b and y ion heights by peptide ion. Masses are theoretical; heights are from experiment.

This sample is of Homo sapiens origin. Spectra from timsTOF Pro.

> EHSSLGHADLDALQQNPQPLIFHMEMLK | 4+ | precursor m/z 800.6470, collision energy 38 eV
```text
267.109;20 [b2]
354.141;26 [b3]
520.280;17 [y4]
524.770;30 [y8(2+)]
581.760;27 [b11(2+)]
617.278;100 [b12(2+)]
629.838;12 [y10(2+)]
651.320;23 [y5]
673.820;26 [b13(2+)]
693.867;16 [y11(2+)]
737.850;21 [b14(2+)]
742.394;14 [y12(2+)]
748.337;21 [b7]
788.379;16 [y6]
799.415;38 [y13(2+)]
801.879;36 [b15(2+)]
819.374;18 [b8]
858.900;35 [b16(2+)]
863.444;18 [y14(2+)]
935.448;22 [y7]
971.456;2 [b18(2+)]
984.016;21 [y16(2+)]
1047.485;5 [b10]
1048.532;13 [y8]
1161.616;9 [y9]
1233.549;22 [b12]
1258.669;19 [y10]
1346.634;11 [b13]
1483.780;9 [y12]
```

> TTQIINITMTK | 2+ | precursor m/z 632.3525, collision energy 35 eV
```text
248.160;69 [y2]
331.161;89 [b3]
379.201;89 [y3]
444.245;42 [b4]
480.249;19 [y4]
593.333;38 [y5]
671.372;42 [b6]
707.376;62 [y6]
820.460;52 [y7]
933.544;100 [y8]
1061.602;19 [y9]
1162.650;46 [y10]
```

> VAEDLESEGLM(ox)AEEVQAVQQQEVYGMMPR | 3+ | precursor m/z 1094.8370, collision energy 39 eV
```text
272.172;100 [y2]
403.212;54 [y3]
415.182;44 [b4]
528.266;39 [b5]
534.253;44 [y4]
591.274;43 [y5]
657.309;32 [b6]
744.341;38 [b7]
754.337;27 [y6]
853.406;54 [y7]
873.384;32 [b8]
882.432;46 [y15(2+)]
930.405;49 [b9]
982.448;56 [y8]
1043.489;34 [b10]
1238.566;58 [y10]
1366.624;40 [y11]
```

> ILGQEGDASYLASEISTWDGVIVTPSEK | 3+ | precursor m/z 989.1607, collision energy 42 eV
```text
363.187;6 [y3]
460.240;48 [y4]
541.298;41 [b5]
561.288;67 [y5]
660.356;100 [y6]
666.346;45 [y12(2+)]
709.862;43 [y13(2+)]
713.346;46 [b7]
773.440;37 [y7]
784.384;43 [b8]
871.416;23 [b9]
872.509;44 [y8]
929.530;47 [y9]
1034.479;34 [b10]
1044.557;41 [y10]
1048.033;56 [y19(2+)]
1147.563;66 [b11]
1218.600;36 [b12]
1230.636;49 [y11]
1418.716;6 [y13]
```

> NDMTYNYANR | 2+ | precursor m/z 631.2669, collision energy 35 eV
```text
230.077;100 [b2]
361.118;76 [b3]
462.165;83 [b4]
523.262;78 [y4]
637.305;47 [y5]
800.369;31 [y6]
901.416;87 [y7]
1032.457;34 [y8]
```

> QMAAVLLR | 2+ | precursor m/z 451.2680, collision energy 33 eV
```text
288.203;42 [y2]
401.287;4 [y3]
500.355;41 [y4]
571.393;53 [y5]
642.430;100 [y6]
773.470;36 [y7]
```

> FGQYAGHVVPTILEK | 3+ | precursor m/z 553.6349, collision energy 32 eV
```text
276.155;54 [y2]
496.219;65 [b4]
502.324;40 [y4]
518.313;71 [y9(2+)]
546.824;100 [y10(2+)]
663.874;41 [y12(2+)]
700.424;16 [y6]
756.414;66 [y14(2+)]
756.896;64 [b14(2+)]
761.337;16 [b7]
799.492;21 [y7]
898.561;65 [y8]
959.473;33 [b9]
```